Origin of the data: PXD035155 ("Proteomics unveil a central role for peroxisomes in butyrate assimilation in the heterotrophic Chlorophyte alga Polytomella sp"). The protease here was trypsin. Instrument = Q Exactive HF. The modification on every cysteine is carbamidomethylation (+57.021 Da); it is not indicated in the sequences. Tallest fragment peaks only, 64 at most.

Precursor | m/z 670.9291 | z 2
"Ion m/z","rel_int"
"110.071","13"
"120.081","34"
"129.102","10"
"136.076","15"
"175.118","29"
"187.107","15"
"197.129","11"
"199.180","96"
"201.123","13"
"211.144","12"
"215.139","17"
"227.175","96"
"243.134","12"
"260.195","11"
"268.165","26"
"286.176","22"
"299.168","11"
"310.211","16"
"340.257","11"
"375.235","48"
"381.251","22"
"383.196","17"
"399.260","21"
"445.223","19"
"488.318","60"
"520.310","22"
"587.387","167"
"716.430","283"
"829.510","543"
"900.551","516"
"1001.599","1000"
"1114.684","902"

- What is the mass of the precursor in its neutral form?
  M = (m/z − 1.00728) × 2 = 1339.844 Da.

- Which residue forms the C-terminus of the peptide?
  Arginine (R)

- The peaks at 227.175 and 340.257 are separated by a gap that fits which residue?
  With a residue mass of 113.084, leucine or isoleucine (L/I) matches the gap of 113.082.

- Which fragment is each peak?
  175.12 -> y1 +R, 375.24 -> y3 +SL, 488.32 -> y4 +L, 587.39 -> y5 +V, 716.43 -> y6 +E, 829.51 -> y7 +L, 900.55 -> y8 +A, 1001.60 -> y9 +T, 1114.68 -> y10 +L, 227.18 -> b2 +LL, 340.26 -> b3 +L, 199.18 -> a2, 197.13 -> internal LT-H2O, 201.12 -> internal LS, 215.14 -> internal LT, 243.13 -> internal LE, 268.17 -> internal LTA-H2O, 286.18 -> internal LTA, 399.26 -> internal LLTA

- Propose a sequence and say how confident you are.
  LLLTALEVLSLR [near certain, 99%]

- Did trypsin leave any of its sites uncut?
  Missed cleavages: none.

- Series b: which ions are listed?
  b2 and b3.

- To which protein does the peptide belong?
  W2 domain-containing protein (PPAR00522_LOCUS9897, A0A7S0YJE4, Polytomella parva), residues 72 to 83.